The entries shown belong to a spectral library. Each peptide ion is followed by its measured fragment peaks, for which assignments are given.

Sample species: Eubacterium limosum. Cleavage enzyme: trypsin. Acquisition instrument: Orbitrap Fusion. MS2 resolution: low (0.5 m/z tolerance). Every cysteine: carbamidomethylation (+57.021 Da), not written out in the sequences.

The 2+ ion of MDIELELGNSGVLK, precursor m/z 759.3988
mz:260.20 I:18 assignment:y2
mz:489.14 I:22 assignment:b4
mz:504.21 I:10
mz:505.73 I:35
mz:534.50 I:18
mz:541.15 I:14
mz:573.77 I:20
mz:596.86 I:16
mz:600.75 I:18
mz:602.34 I:44 assignment:b5
mz:610.40 I:20
mz:617.25 I:15 assignment:y6
mz:624.68 I:12
mz:634.25 I:24
mz:636.38 I:15 assignment:y12(2+)
mz:645.12 I:12
mz:653.22 I:14
mz:659.11 I:11
mz:672.35 I:19
mz:674.33 I:71 assignment:y7
mz:675.51 I:27 assignment:y7+i
mz:685.49 I:27
mz:686.32 I:13
mz:704.96 I:28
mz:706.19 I:55
mz:707.32 I:14
mz:709.35 I:11
mz:710.34 I:15
mz:713.41 I:26 assignment:b6-H2O
mz:714.55 I:18
mz:716.56 I:21
mz:717.24 I:13
mz:718.43 I:38
mz:719.40 I:24
mz:722.80 I:20
mz:723.81 I:84
mz:724.59 I:23
mz:726.85 I:24
mz:728.22 I:20
mz:731.46 I:26 assignment:b6
mz:732.46 I:88
mz:733.49 I:24
mz:734.23 I:16
mz:735.07 I:14
mz:735.95 I:15
mz:737.69 I:17
mz:738.57 I:100
mz:739.41 I:15
mz:741.19 I:11
mz:743.41 I:16
mz:744.31 I:11
mz:746.94 I:36
mz:747.89 I:31
mz:750.27 I:80 assignment:precursor-H2O(2+)
mz:750.93 I:77
mz:753.05 I:24
mz:787.46 I:43 assignment:y8
mz:788.63 I:19 assignment:y8+i
mz:790.00 I:10
mz:791.93 I:30
mz:799.28 I:15
mz:802.11 I:16
mz:827.67 I:12
mz:844.30 I:61 assignment:b7
mz:845.35 I:26 assignment:b7+i
mz:856.43 I:15
mz:868.81 I:20
mz:876.18 I:11
mz:901.43 I:15 assignment:b8
mz:910.53 I:11
mz:916.50 I:45 assignment:y9
mz:917.63 I:21 assignment:y9+i
mz:929.60 I:10
mz:935.44 I:14
mz:938.29 I:14
mz:948.69 I:10
mz:951.75 I:22
mz:966.48 I:12
mz:974.63 I:12
mz:982.50 I:13
mz:989.35 I:11
mz:992.62 I:14
mz:996.29 I:10
mz:999.34 I:14
mz:1002.30 I:11
mz:1003.27 I:13
mz:1010.35 I:22
mz:1021.68 I:10
mz:1025.29 I:11
mz:1029.52 I:14 assignment:y10
mz:1045.18 I:10
mz:1057.53 I:11
mz:1102.44 I:14 assignment:b10
mz:1158.52 I:12 assignment:y11
mz:1258.54 I:21 assignment:b12
mz:1259.53 I:23
mz:1267.57 I:17
mz:1284.59 I:10
mz:1314.62 I:13
mz:1371.63 I:21 assignment:b13
Confidence: very high

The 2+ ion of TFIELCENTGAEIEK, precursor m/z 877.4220
mz:356.23 I:3
mz:389.39 I:3 assignment:y3
mz:473.34 I:2 assignment:b4-H2O
mz:491.39 I:2 assignment:b4
mz:586.36 I:3 assignment:b5-H2O
mz:587.35 I:16
mz:588.54 I:6
mz:589.39 I:6 assignment:y5
mz:604.30 I:2 assignment:b5
mz:605.21 I:2
mz:630.56 I:3
mz:632.12 I:3
mz:633.69 I:2
mz:646.11 I:5
mz:648.21 I:2
mz:688.42 I:9
mz:702.61 I:3
mz:722.23 I:2
mz:726.88 I:4
mz:734.53 I:3
mz:737.38 I:4
mz:741.31 I:4
mz:744.06 I:2
mz:745.24 I:2
mz:746.36 I:6 assignment:b6-H2O
mz:747.34 I:4
mz:749.09 I:2
mz:753.05 I:4
mz:753.80 I:2
mz:757.70 I:4
mz:772.84 I:8
mz:778.59 I:2
mz:781.92 I:10
mz:803.37 I:6
mz:816.99 I:2
mz:824.71 I:9
mz:825.58 I:7
mz:826.34 I:15
mz:831.85 I:10
mz:833.65 I:3
mz:837.58 I:60
mz:842.32 I:10
mz:843.42 I:100 assignment:y8-H2O
mz:844.38 I:9 assignment:y8-H2O+i
mz:850.20 I:2
mz:851.49 I:8
mz:855.49 I:6
mz:859.70 I:9
mz:861.15 I:6
mz:863.48 I:8
mz:864.22 I:2
mz:865.64 I:8
mz:867.51 I:4
mz:868.70 I:22 assignment:precursor-H2O(2+)
mz:869.37 I:5
mz:912.60 I:2
mz:920.90 I:8
mz:921.61 I:2
mz:962.63 I:5
mz:966.31 I:15
mz:971.37 I:24
mz:972.61 I:7
mz:980.56 I:5
mz:990.32 I:9 assignment:y9 or b8-NH3
mz:991.37 I:3
mz:1007.46 I:5 assignment:b8
mz:1037.64 I:6
mz:1077.44 I:6
mz:1108.45 I:2 assignment:b9
mz:1109.67 I:3
mz:1115.62 I:3
mz:1123.33 I:13
mz:1124.27 I:12
mz:1125.24 I:4
mz:1134.20 I:13
mz:1135.06 I:4
mz:1135.92 I:2
mz:1149.38 I:3
mz:1150.48 I:14 assignment:y10
mz:1151.59 I:6 assignment:y10+i
mz:1152.52 I:2
mz:1158.39 I:3
mz:1165.89 I:3
mz:1166.57 I:6
mz:1176.60 I:5
mz:1182.74 I:2
mz:1191.68 I:8
mz:1219.60 I:3 assignment:b11-NH3
mz:1231.12 I:2
mz:1237.58 I:2
mz:1244.11 I:2
mz:1263.55 I:10 assignment:y11
mz:1264.46 I:3 assignment:y11+i
mz:1353.65 I:2
mz:1365.59 I:4 assignment:b12
mz:1366.46 I:4
mz:1393.66 I:5
mz:1478.50 I:3
mz:1479.54 I:3
mz:1607.73 I:3 assignment:b14
Confidence: very high

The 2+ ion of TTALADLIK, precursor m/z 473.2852
mz:157.10 I:2
mz:175.21 I:4 assignment:a2
mz:185.09 I:4 assignment:b2-H2O
mz:203.05 I:13 assignment:b2
mz:204.08 I:2
mz:256.08 I:5 assignment:b3-H2O
mz:274.21 I:4 assignment:b3
mz:359.26 I:1
mz:372.24 I:2
mz:387.20 I:4 assignment:b4
mz:420.12 I:8
mz:421.14 I:2
mz:422.79 I:1
mz:424.17 I:2
mz:427.14 I:1
mz:432.04 I:2
mz:437.89 I:7
mz:438.83 I:3
mz:440.31 I:1
mz:441.32 I:2
mz:442.39 I:23
mz:443.33 I:3
mz:444.35 I:1
mz:446.98 I:9
mz:450.17 I:1
mz:451.46 I:1
mz:453.38 I:2
mz:455.26 I:5
mz:457.99 I:3
mz:458.83 I:1
mz:460.35 I:2
mz:461.21 I:2
mz:462.25 I:3
mz:464.39 I:100 assignment:precursor-H2O(2+)
mz:465.37 I:5
mz:466.55 I:3
mz:467.52 I:2
mz:488.31 I:3 assignment:y4
mz:489.19 I:1 assignment:y4+i
mz:511.66 I:2
mz:546.56 I:1
mz:559.38 I:11 assignment:y5
mz:560.42 I:2 assignment:y5+i
mz:596.94 I:1
mz:601.50 I:1
mz:672.42 I:11 assignment:y6
mz:673.44 I:3 assignment:y6+i
mz:743.39 I:47 assignment:y7
mz:744.42 I:19 assignment:y7+i
mz:781.51 I:2 assignment:b8-H2O
mz:799.40 I:2 assignment:b8
Confidence: very high

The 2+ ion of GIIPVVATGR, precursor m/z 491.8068
mz:171.00 I:5 assignment:b2
mz:232.16 I:2
mz:239.15 I:11
mz:240.09 I:2
mz:283.22 I:1
mz:284.10 I:35 assignment:b3
mz:285.12 I:3
mz:303.90 I:2
mz:333.08 I:3 assignment:y3
mz:350.30 I:68 assignment:y7(2+)
mz:361.33 I:3
mz:375.13 I:1
mz:388.77 I:1
mz:390.48 I:1
mz:393.17 I:1
mz:404.21 I:3 assignment:y4
mz:406.90 I:25 assignment:y8(2+)
mz:407.80 I:1
mz:418.85 I:3
mz:421.17 I:1
mz:427.88 I:2
mz:435.35 I:1
mz:439.42 I:4
mz:440.39 I:2
mz:443.36 I:2
mz:449.39 I:3
mz:450.10 I:1
mz:451.16 I:1
mz:456.15 I:7
mz:456.92 I:7
mz:457.67 I:1
mz:459.29 I:1
mz:461.10 I:2
mz:462.27 I:2 assignment:b5-H2O
mz:464.93 I:2
mz:465.97 I:13
mz:467.31 I:2
mz:469.52 I:9
mz:470.24 I:22
mz:470.89 I:6
mz:471.53 I:1
mz:474.22 I:3
mz:475.76 I:1
mz:476.61 I:3
mz:477.72 I:1
mz:479.51 I:3
mz:480.20 I:1
mz:482.41 I:10 assignment:precursor-H2O(2+)
mz:483.35 I:4
mz:485.12 I:3
mz:485.93 I:1
mz:503.14 I:4 assignment:y5
mz:504.25 I:1 assignment:y5+i
mz:506.12 I:2
mz:526.07 I:6
mz:546.26 I:1
mz:547.46 I:1
mz:549.06 I:1
mz:553.28 I:1
mz:576.53 I:3
mz:578.20 I:1
mz:579.48 I:4 assignment:b6
mz:580.47 I:1 assignment:b6+i
mz:585.97 I:2
mz:598.28 I:1
mz:601.29 I:2
mz:602.37 I:1
mz:608.66 I:1
mz:613.38 I:2
mz:614.75 I:1
mz:620.61 I:1
mz:650.57 I:3
mz:651.46 I:2
mz:666.78 I:3
mz:670.46 I:1
mz:699.38 I:100 assignment:y7
mz:700.36 I:38 assignment:y7+i
mz:751.61 I:1
mz:752.43 I:2
mz:764.58 I:2
mz:812.44 I:3 assignment:y8
mz:813.37 I:2 assignment:y8+i
Confidence: very high

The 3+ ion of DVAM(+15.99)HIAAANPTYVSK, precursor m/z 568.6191
mz:187.16 I:7 assignment:a2
mz:234.22 I:4 assignment:y2
mz:257.13 I:4
mz:318.20 I:3
mz:319.25 I:5
mz:333.26 I:4 assignment:y3
mz:347.81 I:37 assignment:y6(2+)
mz:348.55 I:9
mz:373.26 I:6
mz:377.75 I:7
mz:383.03 I:3
mz:396.49 I:5
mz:399.31 I:4
mz:404.90 I:24
mz:405.75 I:3
mz:413.51 I:8 assignment:b8(2+)
mz:426.67 I:4
mz:434.97 I:16
mz:440.41 I:6
mz:446.98 I:4
mz:448.94 I:47 assignment:b9(2+)
mz:471.07 I:6
mz:473.34 I:3
mz:475.89 I:5
mz:482.10 I:5
mz:483.60 I:20
mz:485.80 I:4
mz:491.73 I:13
mz:492.88 I:6
mz:496.29 I:6 assignment:y4
mz:497.52 I:41 assignment:y14(3+)
mz:498.19 I:6
mz:499.04 I:9
mz:505.87 I:100 assignment:b10(2+)
mz:506.84 I:10
mz:508.36 I:6
mz:515.70 I:9
mz:524.26 I:5
mz:525.05 I:9
mz:527.25 I:6
mz:533.35 I:34
mz:534.37 I:17
mz:541.32 I:6
mz:542.63 I:10
mz:547.80 I:15
mz:548.50 I:4
mz:550.18 I:5
mz:551.77 I:9
mz:553.64 I:25
mz:557.15 I:77
mz:558.53 I:5
mz:559.73 I:18
mz:560.48 I:3
mz:562.88 I:22 assignment:precursor-H2O(3+)
mz:563.79 I:4
mz:588.32 I:5
mz:605.02 I:5
mz:634.60 I:3
mz:640.53 I:3
mz:642.07 I:5
mz:645.00 I:5
mz:666.26 I:4
mz:676.44 I:9 assignment:y6-H2O
mz:677.63 I:6
mz:683.12 I:4
mz:694.43 I:82 assignment:y6
mz:695.51 I:30 assignment:y6+i
mz:696.30 I:6
mz:714.55 I:13
mz:715.32 I:8
mz:732.34 I:4
mz:736.12 I:12 assignment:b14(2+)
mz:736.86 I:4
mz:737.63 I:8
mz:738.24 I:5
mz:738.85 I:4
mz:745.71 I:70 assignment:y14(2+)
mz:746.53 I:12
mz:754.92 I:10
mz:762.52 I:4
mz:795.02 I:12 assignment:y15(2+)
mz:796.04 I:5
mz:799.38 I:3
mz:800.86 I:9
mz:808.51 I:22 assignment:y7
mz:809.43 I:11 assignment:y7+i
mz:817.55 I:4
mz:825.43 I:5 assignment:b8
mz:826.47 I:3 assignment:b8+i
mz:827.34 I:3
mz:852.58 I:4
mz:879.51 I:11 assignment:y8
mz:880.57 I:4 assignment:y8+i
mz:896.46 I:18 assignment:b9
mz:897.42 I:6 assignment:b9+i
mz:950.69 I:3
mz:989.55 I:3
mz:994.65 I:4
mz:1010.58 I:8 assignment:b10
mz:1011.51 I:4 assignment:b10+i
Confidence: very high